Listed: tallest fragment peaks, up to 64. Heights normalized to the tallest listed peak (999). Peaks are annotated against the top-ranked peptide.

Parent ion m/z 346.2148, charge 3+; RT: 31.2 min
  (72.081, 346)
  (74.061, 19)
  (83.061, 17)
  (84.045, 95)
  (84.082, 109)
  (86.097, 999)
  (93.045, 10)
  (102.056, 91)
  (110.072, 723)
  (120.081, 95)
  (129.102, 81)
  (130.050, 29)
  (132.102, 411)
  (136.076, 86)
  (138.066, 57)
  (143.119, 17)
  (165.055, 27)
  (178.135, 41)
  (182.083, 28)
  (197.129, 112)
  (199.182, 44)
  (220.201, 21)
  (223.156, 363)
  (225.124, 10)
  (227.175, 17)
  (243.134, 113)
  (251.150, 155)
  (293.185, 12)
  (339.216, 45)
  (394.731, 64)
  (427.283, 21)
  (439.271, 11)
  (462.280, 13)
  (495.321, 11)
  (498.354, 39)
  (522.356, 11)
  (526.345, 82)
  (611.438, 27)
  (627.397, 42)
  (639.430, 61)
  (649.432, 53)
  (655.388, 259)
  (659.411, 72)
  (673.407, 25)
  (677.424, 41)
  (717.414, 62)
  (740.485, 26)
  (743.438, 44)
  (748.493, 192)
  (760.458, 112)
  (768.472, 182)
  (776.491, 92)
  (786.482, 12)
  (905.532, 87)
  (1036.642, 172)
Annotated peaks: 72.08 imm V, 84.05 imm E-H2O, 84.08 imm K-NH3, 86.10 imm L/I, 102.06 imm E, 110.07 imm H, 132.10 y1, 223.16 a2, 243.13 y2-H2O, 251.15 b2, 339.22 b6 2+, 659.41 b6-H2O, 677.42 b6, 748.49 a7, 768.47 y7-H2O, 776.49 b7, 786.48 y7, 905.53 b8
Top candidate: HIARKAVEL (good)
Explained intensity: 69% | Protein: Transcription initiation factor IIB (GTF2B, Q00403) | Organism: Homo sapiens | Neutral mass: 1035.623 Da | Residues the ladder does not order: H1-I2, A3-A6

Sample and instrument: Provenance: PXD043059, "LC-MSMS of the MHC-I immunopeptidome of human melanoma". This sample is of Homo sapiens origin. Conditions of this sample: extract: MHC class I immunoprecipitated peptides. The peptides under study were measured in the absence of a protease digestion step. The mass spectrometer used for acquisition was orbitrap.